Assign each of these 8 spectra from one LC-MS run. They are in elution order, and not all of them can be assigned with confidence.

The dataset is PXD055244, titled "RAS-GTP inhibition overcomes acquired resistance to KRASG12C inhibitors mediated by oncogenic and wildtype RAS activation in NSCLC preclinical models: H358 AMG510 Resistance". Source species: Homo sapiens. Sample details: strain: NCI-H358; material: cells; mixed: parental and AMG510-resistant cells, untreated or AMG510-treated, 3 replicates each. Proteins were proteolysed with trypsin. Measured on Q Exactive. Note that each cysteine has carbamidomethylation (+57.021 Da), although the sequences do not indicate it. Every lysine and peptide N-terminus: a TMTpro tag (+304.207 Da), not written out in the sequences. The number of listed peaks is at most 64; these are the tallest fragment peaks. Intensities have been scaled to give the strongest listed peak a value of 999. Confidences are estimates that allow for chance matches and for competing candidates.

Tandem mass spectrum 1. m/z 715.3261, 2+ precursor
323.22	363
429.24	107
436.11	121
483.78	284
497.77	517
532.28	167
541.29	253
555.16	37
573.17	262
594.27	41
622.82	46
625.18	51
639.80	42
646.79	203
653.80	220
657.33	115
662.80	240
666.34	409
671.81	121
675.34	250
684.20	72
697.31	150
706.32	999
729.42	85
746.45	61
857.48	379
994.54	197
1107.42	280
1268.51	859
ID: HSTVQHSY[Phospho]S (prob. 99%)
PTMs: phosphorylation on Y8; Calculated monoisotopic mass: 1428.6359 Da; Error: +1.2 ppm; Residues whose order the peaks leave open: H1-V4
Fragment matches:
323.22	363	none
429.24	107	b5 2+
436.11	121	y3
483.78	284	none
497.77	517	b6 2+
532.28	167	b7-H2O 2+
541.29	253	b7 2+
555.16	37	y4-H2O
573.17	262	y4
594.27	41	none
622.82	46	none
625.18	51	none
639.80	42	none
646.79	203	none
653.80	220	b8-H2O 2+
657.33	115	none
662.80	240	b8 2+
666.34	409	p-H3PO4 2+
671.81	121	none
675.34	250	none
684.20	72	y5-NH3
697.31	150	none
706.32	999	p-H2O 2+
729.42	85	b4
746.45	61	none
857.48	379	b5
994.54	197	b6
1107.42	280	none
1268.51	859	none

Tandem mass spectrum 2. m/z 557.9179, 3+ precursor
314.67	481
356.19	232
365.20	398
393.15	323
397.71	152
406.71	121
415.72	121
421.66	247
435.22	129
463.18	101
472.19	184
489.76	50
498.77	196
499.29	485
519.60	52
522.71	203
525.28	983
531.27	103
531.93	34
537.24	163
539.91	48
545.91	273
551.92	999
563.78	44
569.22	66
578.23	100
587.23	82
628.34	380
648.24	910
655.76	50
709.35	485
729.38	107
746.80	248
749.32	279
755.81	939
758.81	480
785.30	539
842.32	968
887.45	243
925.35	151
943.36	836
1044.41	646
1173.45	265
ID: GHETTGHTY[Phospho]ER (prob. 98%)
PTMs: phosphorylation on Y9; Calculated monoisotopic mass: 1670.7375 Da; Error: -3.3 ppm; Residues whose order the peaks leave open: T8-E10
Fragment matches:
314.67	481	b3 2+
356.19	232	b4-H2O 2+
365.20	398	b4 2+
393.15	323	y5 2+
397.71	152	none
406.71	121	b5-H2O 2+
415.72	121	b5 2+
421.66	247	y6 2+
435.22	129	b6-H2O 2+
463.18	101	y7-H2O 2+
472.19	184	y7 2+
489.76	50	none
498.77	196	none
499.29	485	b2
519.60	52	none
522.71	203	y8 2+
525.28	983	none
531.27	103	none
531.93	34	none
537.24	163	none
539.91	48	none
545.91	273	none
551.92	999	p-H2O 3+
563.78	44	none
569.22	66	none
578.23	100	y9-H2O 2+
587.23	82	y9 2+
628.34	380	b3
648.24	910	y4
655.76	50	y10 2+
709.35	485	none
729.38	107	b4
746.80	248	none
749.32	279	b10 2+
755.81	939	none
758.81	480	none
785.30	539	y5
842.32	968	y6
887.45	243	b6
925.35	151	y7-H2O
943.36	836	y7
1044.41	646	y8
1173.45	265	y9

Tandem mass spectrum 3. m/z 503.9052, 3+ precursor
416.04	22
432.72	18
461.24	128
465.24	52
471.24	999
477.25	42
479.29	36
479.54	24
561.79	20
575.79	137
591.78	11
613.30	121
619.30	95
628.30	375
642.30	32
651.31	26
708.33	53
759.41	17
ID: SSS[Phospho]RGPYESR (prob. 60%); S[Phospho]SSRGPYESR (prob. 20%); SS[Phospho]SRGPYESR (prob. 20%)
These differ only in where the modification sits.
Fragment matches for the first candidate:
416.04	22	none
432.72	18	y7 2+
461.24	128	none
465.24	52	none
471.24	999	p-H3PO4 3+
477.25	42	none
479.29	36	b2
479.54	24	none
561.79	20	none
575.79	137	b8-H3PO4 2+
591.78	11	none
613.30	121	none
619.30	95	none
628.30	375	none
642.30	32	none
651.31	26	y5
708.33	53	y6
759.41	17	none

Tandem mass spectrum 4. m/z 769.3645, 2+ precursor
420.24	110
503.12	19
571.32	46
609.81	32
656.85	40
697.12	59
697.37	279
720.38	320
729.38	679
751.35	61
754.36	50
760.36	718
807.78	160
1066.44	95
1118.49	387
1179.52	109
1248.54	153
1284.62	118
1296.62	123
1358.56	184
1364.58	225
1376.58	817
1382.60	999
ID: DSTY[Phospho]SQLSPR (prob. 90%)
PTMs: phosphorylation on Y4; Calculated monoisotopic mass: 1536.7146 Da; Error: -0.1 ppm; Residues whose order the peaks leave open: S2-Q6, S8-R10
Fragment matches:
420.24	110	b1
503.12	19	none
571.32	46	none
609.81	32	none
656.85	40	none
697.12	59	none
697.37	279	none
720.38	320	p-H3PO4 2+
729.38	679	none
751.35	61	none
754.36	50	none
760.36	718	p-H2O 2+
807.78	160	none
1066.44	95	b6
1118.49	387	y9
1179.52	109	b7
1248.54	153	b8-H2O
1284.62	118	none
1296.62	123	none
1358.56	184	none
1364.58	225	none
1376.58	817	none
1382.60	999	none

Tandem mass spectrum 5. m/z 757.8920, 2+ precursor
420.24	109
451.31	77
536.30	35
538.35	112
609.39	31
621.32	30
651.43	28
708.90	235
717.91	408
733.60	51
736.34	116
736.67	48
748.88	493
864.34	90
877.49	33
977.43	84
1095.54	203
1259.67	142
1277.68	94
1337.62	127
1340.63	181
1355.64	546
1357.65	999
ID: DSNY[Phospho]ISK (prob. 99%)
PTMs: phosphorylation on Y4; Calculated monoisotopic mass: 1513.7675 Da; Error: +1.3 ppm; Residues whose order the peaks leave open: S2-N3, S6-K7
Fragment matches:
420.24	109	b1
451.31	77	none
536.30	35	none
538.35	112	y2
609.39	31	none
621.32	30	b3
651.43	28	y3
708.90	235	p-H3PO4 2+
717.91	408	none
733.60	51	none
736.34	116	none
736.67	48	none
748.88	493	p-H2O 2+
864.34	90	b4
877.49	33	none
977.43	84	b5
1095.54	203	y6
1259.67	142	none
1277.68	94	none
1337.62	127	none
1340.63	181	none
1355.64	546	none
1357.65	999	none

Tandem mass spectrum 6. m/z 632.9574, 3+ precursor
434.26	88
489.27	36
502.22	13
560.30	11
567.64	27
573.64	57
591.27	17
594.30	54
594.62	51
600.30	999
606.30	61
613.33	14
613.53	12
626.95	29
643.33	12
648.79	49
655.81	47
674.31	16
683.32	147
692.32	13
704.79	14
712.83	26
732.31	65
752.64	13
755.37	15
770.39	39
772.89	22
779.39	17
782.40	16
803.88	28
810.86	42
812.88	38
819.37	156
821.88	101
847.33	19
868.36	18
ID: EPS[Phospho]PVRY[Phospho]DNLSR (prob. 99%)
PTMs: phosphorylation on S3 and phosphorylation on Y7; Calculated monoisotopic mass: 1895.8504 Da; Error: -0.0 ppm; Residues whose order the peaks leave open: P2-V5, Y7-D8, N9-R12
Fragment matches:
434.26	88	b1
489.27	36	y4
502.22	13	y7 2+
560.30	11	none
567.64	27	none
573.64	57	none
591.27	17	y9-H2O 2+
594.30	54	none
594.62	51	none
600.30	999	p-H3PO4 3+
606.30	61	none
613.33	14	none
613.53	12	none
626.95	29	p-H2O 3+
643.33	12	none
648.79	49	none
655.81	47	b8-H3PO4 2+
674.31	16	none
683.32	147	y11-H3PO4 2+
692.32	13	none
704.79	14	b8 2+
712.83	26	b9-H3PO4 2+
732.31	65	y11 2+
752.64	13	none
755.37	15	none
770.39	39	none
772.89	22	none
779.39	17	none
782.40	16	none
803.88	28	none
810.86	42	none
812.88	38	none
819.37	156	none
821.88	101	none
847.33	19	y6
868.36	18	none

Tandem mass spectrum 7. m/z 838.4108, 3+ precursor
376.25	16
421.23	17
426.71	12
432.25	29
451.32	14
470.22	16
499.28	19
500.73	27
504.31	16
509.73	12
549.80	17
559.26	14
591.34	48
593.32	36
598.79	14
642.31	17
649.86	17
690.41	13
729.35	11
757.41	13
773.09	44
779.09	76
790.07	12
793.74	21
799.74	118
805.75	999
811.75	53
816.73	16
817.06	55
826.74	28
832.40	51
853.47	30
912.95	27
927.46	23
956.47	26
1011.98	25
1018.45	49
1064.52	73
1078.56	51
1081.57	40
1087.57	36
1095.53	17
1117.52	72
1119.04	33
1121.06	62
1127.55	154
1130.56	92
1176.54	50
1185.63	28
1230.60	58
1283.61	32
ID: AQSPSY[Phospho]VISTGVSPS[Phospho]RGSLR (prob. 40%); AQSPSY[Phospho]VISTGVS[Phospho]PSRGSLR (prob. 35%); AQSPSY[Phospho]VISTGVSPSRGS[Phospho]LR (prob. 20%)
These differ only in where the modification sits.
Fragment matches for the first candidate:
376.25	16	b1
421.23	17	y8-H3PO4 2+
426.71	12	y7 2+
432.25	29	y4
451.32	14	none
470.22	16	y8 2+
499.28	19	y10-H3PO4 2+
500.73	27	none
504.31	16	b2
509.73	12	none
549.80	17	y11-H3PO4 2+
559.26	14	none
591.34	48	b3
593.32	36	y12-H3PO4 2+
598.79	14	y11 2+
642.31	17	y12 2+
649.86	17	y13-H3PO4 2+
690.41	13	none
729.35	11	none
757.41	13	b5-H2O
773.09	44	none
779.09	76	none
790.07	12	none
793.74	21	none
799.74	118	none
805.75	999	p-H3PO4 3+
811.75	53	none
816.73	16	none
817.06	55	none
826.74	28	none
832.40	51	p-H2O 3+
853.47	30	none
912.95	27	y17-H3PO4 2+
927.46	23	none
956.47	26	y18-H3PO4 2+
1011.98	25	none
1018.45	49	b6
1064.52	73	b18-H3PO4 2+
1078.56	51	none
1081.57	40	none
1087.57	36	none
1095.53	17	y10
1117.52	72	b7
1119.04	33	none
1121.06	62	b19-H3PO4 2+
1127.55	154	none
1130.56	92	none
1176.54	50	none
1185.63	28	y12-H3PO4
1230.60	58	b8
1283.61	32	y12

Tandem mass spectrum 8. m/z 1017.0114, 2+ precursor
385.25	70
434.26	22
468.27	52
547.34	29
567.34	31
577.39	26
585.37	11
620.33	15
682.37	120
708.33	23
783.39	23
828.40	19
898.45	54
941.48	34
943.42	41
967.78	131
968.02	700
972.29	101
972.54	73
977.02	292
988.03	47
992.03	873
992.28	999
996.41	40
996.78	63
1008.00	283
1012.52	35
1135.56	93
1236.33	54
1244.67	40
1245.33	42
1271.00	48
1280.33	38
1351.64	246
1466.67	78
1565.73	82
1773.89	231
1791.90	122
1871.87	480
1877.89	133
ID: YVDSEGHLY[Phospho]TVPIR (prob. 99%)
PTMs: phosphorylation on Y9; Calculated monoisotopic mass: 2031.9991 Da; Error: +4.5 ppm; Residues whose order the peaks leave open: S4-E5, G6-H7, T10-V11, P12-R14
Fragment matches:
385.25	70	y3
434.26	22	none
468.27	52	b1
547.34	29	none
567.34	31	b2
577.39	26	none
585.37	11	y5
620.33	15	none
682.37	120	b3
708.33	23	none
783.39	23	none
828.40	19	y6
898.45	54	b5
941.48	34	y7
943.42	41	none
967.78	131	none
968.02	700	p-H3PO4 2+
972.29	101	none
972.54	73	none
977.02	292	none
988.03	47	none
992.03	873	none
992.28	999	none
996.41	40	none
996.78	63	none
1008.00	283	p-H2O 2+
1012.52	35	none
1135.56	93	y9
1236.33	54	none
1244.67	40	none
1245.33	42	none
1271.00	48	none
1280.33	38	none
1351.64	246	y11
1466.67	78	y12
1565.73	82	y13
1773.89	231	none
1791.90	122	none
1871.87	480	none
1877.89	133	none